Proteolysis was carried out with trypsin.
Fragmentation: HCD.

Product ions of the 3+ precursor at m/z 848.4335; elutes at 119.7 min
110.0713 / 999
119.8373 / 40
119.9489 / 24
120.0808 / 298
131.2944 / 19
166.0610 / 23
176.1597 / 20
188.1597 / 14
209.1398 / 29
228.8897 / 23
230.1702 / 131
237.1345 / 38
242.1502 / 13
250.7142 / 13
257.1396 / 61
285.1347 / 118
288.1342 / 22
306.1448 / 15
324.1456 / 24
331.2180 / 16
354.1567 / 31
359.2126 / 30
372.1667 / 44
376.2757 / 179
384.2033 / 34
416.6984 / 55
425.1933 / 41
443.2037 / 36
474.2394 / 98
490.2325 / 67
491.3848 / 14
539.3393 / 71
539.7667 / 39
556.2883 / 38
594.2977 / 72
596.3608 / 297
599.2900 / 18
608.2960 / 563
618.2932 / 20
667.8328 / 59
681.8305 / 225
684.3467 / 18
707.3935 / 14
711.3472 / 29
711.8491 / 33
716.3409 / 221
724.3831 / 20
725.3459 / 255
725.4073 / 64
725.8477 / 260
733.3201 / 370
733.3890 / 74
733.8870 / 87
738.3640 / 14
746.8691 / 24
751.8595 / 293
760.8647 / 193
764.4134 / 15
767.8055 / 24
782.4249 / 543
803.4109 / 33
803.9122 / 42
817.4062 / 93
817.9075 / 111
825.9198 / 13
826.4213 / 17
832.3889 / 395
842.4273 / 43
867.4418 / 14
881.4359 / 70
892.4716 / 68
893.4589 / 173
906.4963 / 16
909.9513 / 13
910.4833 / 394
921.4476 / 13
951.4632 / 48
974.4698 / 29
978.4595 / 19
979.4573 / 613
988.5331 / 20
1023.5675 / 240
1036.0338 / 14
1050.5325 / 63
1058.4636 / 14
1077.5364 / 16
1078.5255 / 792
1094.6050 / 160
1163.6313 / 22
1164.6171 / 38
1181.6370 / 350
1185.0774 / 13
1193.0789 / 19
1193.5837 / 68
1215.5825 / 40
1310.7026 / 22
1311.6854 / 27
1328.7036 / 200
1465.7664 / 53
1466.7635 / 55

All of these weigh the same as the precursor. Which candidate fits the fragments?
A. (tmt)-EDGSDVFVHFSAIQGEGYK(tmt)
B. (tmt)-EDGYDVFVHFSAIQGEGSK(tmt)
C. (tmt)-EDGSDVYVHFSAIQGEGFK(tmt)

A ((tmt)-EDGSDVFVHFSAIQGEGYK(tmt)).

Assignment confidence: 0.99
Interpreted peaks: y1 376.28, y2 539.34, y3 596.36, y4 725.41, y5 782.42, y6 910.48, y7 1023.57, y8 1094.61, y9 1181.64, y10 1328.70, y11 1465.77, y11^2 733.39, b1 359.21, b2 474.24, b4 618.29, b5 733.32, b6 832.39, b7 979.46, b8 1078.53, b9 1215.58, b9^2 608.30, b10^2 681.83, b11^2 725.35, b12^2 760.86, b13^2 817.41, b14^2 881.44, b15^2 909.95, b16^2 974.47, y4-H2O 707.39, y5-H2O 764.41, y6-H2O 892.47, y6-NH3 893.46, y9-H2O 1163.63, y9-NH3 1164.62, y10-H2O 1310.70, y10-NH3 1311.69, y11-H2O^2 724.38, b9-H2O^2 599.29, b11-H2O^2 716.34, b12-H2O^2 751.86, a1 331.22, a7 951.46, a8 1050.53, prec-H2O^3 842.43, VH-CO internal 209.14, VH internal 237.13, IQ internal 242.15, HF-CO internal 257.14, HF internal 285.13, FSA-H2O internal 288.13, FSA internal 306.14, HFS-H2O internal 354.16, HFS internal 372.17, FVH internal 384.20, HFSA internal 443.20, H immonium 110.07, F immonium 120.08, tag ion 230.17, b11^2+i 725.85, y11^2+i 733.89, b13^2+i 817.91, y11+i 1466.76